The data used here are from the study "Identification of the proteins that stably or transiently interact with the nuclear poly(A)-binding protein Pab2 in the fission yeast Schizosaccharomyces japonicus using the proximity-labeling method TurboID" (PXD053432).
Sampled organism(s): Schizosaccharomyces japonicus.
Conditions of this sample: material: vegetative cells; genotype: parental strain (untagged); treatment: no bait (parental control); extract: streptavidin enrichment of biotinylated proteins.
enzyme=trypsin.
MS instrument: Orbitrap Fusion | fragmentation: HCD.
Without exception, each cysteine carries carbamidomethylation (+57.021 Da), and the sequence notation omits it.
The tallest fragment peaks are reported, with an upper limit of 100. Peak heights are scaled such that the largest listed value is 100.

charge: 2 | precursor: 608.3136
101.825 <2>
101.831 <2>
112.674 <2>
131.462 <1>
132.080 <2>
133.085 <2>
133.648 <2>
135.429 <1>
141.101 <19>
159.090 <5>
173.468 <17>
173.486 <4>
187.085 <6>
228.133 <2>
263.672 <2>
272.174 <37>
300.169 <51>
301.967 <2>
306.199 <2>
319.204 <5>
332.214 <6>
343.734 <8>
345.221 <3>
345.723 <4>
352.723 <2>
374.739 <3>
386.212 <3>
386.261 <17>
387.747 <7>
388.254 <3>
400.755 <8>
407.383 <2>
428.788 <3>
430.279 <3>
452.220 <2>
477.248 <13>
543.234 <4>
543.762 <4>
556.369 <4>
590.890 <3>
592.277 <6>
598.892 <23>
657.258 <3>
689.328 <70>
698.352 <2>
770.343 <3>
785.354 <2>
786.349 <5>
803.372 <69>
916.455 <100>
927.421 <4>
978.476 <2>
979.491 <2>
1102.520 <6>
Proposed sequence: LWINPDCGLK
Confidence: 99%
Other candidates: none in contention
Modified residues: only the fixed ones; Formula: C55H86N14O15S; Precursor error: +0.7 ppm; Share of listed intensity explained: 64%; Bonds covered: 5 of 9; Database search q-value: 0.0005; Precursor neutral mass: 1214.613 Da
Marked peaks: 159.090 [immonium W]; 228.133 [internal-IN]; 272.174 [a2]; 300.169 [b2]; 477.248 [y4]; 592.277 [y5]; 689.328 [y6]; 785.354 [y7-H2O]; 786.349 [y7-NH3]; 803.372 [y7]; 916.455 [y8]